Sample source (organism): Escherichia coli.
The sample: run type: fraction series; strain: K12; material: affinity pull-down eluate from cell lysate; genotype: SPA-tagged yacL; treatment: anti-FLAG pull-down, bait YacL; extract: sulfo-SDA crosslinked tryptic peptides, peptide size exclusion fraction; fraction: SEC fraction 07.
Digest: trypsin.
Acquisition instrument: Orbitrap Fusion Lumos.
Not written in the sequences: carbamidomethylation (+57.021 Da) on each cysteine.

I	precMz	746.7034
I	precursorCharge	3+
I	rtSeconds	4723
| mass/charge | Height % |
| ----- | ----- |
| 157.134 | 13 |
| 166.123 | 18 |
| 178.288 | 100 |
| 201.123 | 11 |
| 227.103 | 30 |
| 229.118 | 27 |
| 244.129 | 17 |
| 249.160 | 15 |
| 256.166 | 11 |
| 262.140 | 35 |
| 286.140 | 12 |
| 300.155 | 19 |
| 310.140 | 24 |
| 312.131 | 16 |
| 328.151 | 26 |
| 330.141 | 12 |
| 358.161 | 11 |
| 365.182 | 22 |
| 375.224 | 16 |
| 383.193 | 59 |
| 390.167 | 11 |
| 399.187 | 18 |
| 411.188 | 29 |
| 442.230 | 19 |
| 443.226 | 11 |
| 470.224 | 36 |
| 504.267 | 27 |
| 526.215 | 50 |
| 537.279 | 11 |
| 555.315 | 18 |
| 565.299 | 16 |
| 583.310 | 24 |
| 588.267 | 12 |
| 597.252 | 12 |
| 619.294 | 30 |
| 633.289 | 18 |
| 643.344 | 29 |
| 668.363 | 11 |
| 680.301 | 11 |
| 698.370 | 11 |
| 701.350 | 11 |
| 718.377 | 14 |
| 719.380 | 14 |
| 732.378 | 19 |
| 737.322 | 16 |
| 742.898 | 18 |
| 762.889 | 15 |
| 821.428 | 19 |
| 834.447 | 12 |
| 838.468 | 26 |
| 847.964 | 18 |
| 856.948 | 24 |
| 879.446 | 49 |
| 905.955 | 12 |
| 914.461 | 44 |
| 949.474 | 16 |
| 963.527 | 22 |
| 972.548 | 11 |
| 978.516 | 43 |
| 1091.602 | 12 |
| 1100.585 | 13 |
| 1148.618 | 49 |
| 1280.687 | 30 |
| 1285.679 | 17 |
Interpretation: (pyro)-QDAIDAVEQHGIVFIDEIDK (99%)
PTMs: cyclisation to pyroglutamate on the N-terminus
Calculated mass: 2237.0852 Da
Precursor mass error: +1.4 ppm
Explained intensity: 46%
Backbone bonds with an ion: 13 of 19
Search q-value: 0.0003
Protein match: ATP-dependent protease ATPase subunit HslU (hslU, P0A6H6)
Species: Escherichia coli
Observed mass: 2237.088 Da
Order taken from the database: Q1-I4, V7-Q9, D19-K20
Peak identities:
y2-H2O	244.129
y2	262.140
int(DAV)	286.140
int(DAI)	300.155
int(IDE)	358.161
y3	375.224
a4	383.193
b4	411.188
y4	504.267
b5	526.215
b6	597.252
y5	619.294
y11++	643.344
y12-H2O++	698.370
y6	732.378
y13-H2O++	762.889
y14++	821.428
y15++	856.948
y7	879.446
y16-NH3++	905.955
y16++	914.461
y8	978.516
y9	1091.602
y10	1148.618
y11	1285.679